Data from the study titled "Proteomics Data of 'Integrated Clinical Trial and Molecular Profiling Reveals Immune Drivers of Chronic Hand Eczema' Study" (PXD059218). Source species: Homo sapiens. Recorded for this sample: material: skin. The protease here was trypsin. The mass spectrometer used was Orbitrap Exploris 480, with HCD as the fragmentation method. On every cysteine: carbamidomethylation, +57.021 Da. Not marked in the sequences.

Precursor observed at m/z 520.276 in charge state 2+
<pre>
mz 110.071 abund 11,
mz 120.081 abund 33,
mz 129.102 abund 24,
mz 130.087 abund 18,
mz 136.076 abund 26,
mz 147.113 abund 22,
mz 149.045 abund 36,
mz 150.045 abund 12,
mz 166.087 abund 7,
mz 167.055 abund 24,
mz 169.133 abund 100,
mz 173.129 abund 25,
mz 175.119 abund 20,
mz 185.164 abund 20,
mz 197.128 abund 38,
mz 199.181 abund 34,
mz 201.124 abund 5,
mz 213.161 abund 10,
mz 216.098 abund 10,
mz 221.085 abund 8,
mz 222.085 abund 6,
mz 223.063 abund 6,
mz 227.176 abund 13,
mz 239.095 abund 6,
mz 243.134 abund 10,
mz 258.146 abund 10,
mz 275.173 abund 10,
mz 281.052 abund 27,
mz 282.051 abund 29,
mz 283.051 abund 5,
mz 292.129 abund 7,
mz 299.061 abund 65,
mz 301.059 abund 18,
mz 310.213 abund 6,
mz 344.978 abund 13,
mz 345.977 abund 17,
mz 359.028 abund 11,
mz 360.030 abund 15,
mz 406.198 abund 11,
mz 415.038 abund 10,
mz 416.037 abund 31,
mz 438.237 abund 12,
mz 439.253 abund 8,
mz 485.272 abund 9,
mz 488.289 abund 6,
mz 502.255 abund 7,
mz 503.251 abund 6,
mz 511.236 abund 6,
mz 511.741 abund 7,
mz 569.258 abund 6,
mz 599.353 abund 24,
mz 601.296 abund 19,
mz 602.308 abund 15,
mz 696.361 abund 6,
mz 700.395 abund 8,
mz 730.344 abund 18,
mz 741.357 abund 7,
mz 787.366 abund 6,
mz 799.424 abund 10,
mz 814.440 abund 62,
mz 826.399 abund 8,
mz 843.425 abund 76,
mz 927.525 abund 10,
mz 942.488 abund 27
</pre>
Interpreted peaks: {"147.11": "y1 +K", "275.17": "y2 +Q", "438.24": "y3 +Y", "601.30": "y4 +Y", "730.34": "y5 +E", "843.43": "y6 +L", "942.49": "y7 +V", "197.13": "b2 +PV", "310.21": "b3 +L", "439.25": "b4 +E", "602.31": "b5 +Y", "129.10": "y1-H2O", "130.09": "y1-NH3", "258.15": "y2-NH3", "826.40": "y6-NH3", "169.13": "a2", "406.20": "int(LEY)", "569.26": "int(LEYY)", "136.08": "imm Y"}
Call: PVLEYYQK
Estimated probability: 99%
Matched intensity: 39%
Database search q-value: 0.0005
From protein: GTP:AMP phosphotransferase AK3, mitochondrial (AK3, Q9UIJ7)
Protein positions: 182-189
Taxon: Homo sapiens